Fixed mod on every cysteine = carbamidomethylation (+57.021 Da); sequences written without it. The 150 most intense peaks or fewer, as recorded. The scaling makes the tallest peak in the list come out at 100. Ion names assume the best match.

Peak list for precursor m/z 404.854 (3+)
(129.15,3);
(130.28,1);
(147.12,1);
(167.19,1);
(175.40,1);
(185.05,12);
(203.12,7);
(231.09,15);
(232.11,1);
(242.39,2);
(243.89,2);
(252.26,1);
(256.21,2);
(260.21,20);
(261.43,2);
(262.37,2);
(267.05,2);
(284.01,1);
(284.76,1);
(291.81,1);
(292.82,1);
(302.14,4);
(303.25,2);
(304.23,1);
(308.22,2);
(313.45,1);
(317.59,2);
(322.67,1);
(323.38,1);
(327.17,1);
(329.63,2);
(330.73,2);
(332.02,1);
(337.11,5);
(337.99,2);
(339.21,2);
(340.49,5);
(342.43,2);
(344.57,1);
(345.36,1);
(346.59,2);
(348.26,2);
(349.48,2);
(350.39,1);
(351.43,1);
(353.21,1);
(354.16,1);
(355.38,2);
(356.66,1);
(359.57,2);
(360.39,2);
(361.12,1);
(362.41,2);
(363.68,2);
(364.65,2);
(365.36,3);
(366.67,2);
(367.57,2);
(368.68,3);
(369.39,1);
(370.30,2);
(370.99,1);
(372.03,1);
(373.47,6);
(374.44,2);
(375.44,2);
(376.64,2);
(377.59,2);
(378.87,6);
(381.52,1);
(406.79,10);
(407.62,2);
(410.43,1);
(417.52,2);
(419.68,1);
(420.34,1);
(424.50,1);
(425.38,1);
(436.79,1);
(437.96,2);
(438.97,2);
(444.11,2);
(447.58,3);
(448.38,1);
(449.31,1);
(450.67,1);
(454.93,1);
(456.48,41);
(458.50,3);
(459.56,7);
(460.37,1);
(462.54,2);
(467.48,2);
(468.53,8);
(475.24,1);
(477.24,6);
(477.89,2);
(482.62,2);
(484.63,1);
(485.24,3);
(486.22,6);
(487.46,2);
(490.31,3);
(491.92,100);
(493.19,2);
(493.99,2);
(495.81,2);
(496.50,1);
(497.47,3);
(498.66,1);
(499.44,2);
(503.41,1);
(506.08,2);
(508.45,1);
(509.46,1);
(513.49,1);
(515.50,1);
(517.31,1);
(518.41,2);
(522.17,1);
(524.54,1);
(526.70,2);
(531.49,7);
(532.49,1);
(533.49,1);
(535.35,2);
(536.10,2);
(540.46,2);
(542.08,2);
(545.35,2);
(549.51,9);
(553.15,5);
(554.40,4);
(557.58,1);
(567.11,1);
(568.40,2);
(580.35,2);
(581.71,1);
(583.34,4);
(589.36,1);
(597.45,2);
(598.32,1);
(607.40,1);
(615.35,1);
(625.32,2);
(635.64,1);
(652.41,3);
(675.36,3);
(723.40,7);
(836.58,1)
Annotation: y2 +LK at 260.21 | y4 +DD at 490.31 | y6 +AN at 675.36 | y8 2+ +VH at 456.48 | y9 2+ +A at 491.92 | y10 2+ +D at 549.51 | b2 +DD at 231.09 | b3 +A at 302.14 | b7 at 723.40 | b9 2+ +DD at 477.24 | y1-H2O at 129.15 | a2 at 203.12 | b9-H2O 2+ or b9-NH3 2+ at 468.53
Assignment: DDAVHANDDLK - 98%
Chemical formula: C49H77N15O21; Intensity explained: 45%; From protein: Myosin-6 (Myh6, Q02566); Residues: 1660-1670

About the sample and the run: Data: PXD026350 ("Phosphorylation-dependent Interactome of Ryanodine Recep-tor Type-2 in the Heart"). The sample was sourced from Mus musculus. Conditions of this sample: material: heart ventricle lysate; treatment: IgG isotype control antibody. The protein sample was treated with trypsin for digestion. The fragmentation method was CID, and the measurements were made on LTQ Orbitrap Discovery. The fragment scans are low resolution (about ±0.5 m/z).